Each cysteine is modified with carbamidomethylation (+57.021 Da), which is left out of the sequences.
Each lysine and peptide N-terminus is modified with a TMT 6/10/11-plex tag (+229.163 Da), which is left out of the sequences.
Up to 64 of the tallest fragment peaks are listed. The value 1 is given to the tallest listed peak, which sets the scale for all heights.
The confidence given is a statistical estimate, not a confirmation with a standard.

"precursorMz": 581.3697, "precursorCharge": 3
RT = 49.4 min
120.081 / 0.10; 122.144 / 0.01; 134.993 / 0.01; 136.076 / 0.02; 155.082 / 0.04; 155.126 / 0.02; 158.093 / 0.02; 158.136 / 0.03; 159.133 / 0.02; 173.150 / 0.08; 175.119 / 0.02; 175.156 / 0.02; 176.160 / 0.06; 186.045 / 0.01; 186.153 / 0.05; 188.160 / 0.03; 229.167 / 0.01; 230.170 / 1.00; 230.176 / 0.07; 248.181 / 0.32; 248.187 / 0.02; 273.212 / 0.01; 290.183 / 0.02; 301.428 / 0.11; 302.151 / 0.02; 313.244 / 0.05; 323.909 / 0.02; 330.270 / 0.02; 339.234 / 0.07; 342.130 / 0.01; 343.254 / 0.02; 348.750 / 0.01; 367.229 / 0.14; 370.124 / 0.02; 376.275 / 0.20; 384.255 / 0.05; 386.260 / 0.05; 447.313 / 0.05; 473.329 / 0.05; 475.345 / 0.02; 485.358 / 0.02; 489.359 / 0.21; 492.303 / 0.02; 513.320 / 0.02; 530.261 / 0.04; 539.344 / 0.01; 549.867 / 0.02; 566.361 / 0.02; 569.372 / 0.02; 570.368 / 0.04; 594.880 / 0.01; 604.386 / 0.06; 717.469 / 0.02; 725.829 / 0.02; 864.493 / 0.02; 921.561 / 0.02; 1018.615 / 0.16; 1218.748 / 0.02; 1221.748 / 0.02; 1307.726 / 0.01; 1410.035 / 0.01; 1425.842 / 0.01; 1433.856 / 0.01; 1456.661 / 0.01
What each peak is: 120.08 imm F | 230.17 whole tag | 302.15 internal PGF | 339.23 a_1 | 367.23 b_1 | 376.28 y_1 | 489.36 y_2 | 513.32 b_5^2 | 530.26 internal PGFLD | 604.39 y_3 | 717.47 y_4 | 921.56 y_6 | 1018.62 y_7
Possible identities:
#1 HKPGFLDLK	99%
PTMs: only the fixed ones; Formula: C74[13C]12H139N16[15N]3O18; Protein's organism: Mus musculus; Measured neutral mass: 1741.087 Da; Order not shown by the fragments: G4-F5

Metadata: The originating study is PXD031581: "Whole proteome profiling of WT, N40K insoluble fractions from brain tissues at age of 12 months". The sample comes from Mus musculus. Experimental condition: run type: fraction series; material: hippocampus; time: 12 months of age; extract: RIPA-insoluble fraction (8 M urea, 2% SDS); tmt mix: wild type and N40K transgenic; fraction: 32. The protease here was trypsin. Mass spectrometer Q Exactive HF, fragmentation HCD.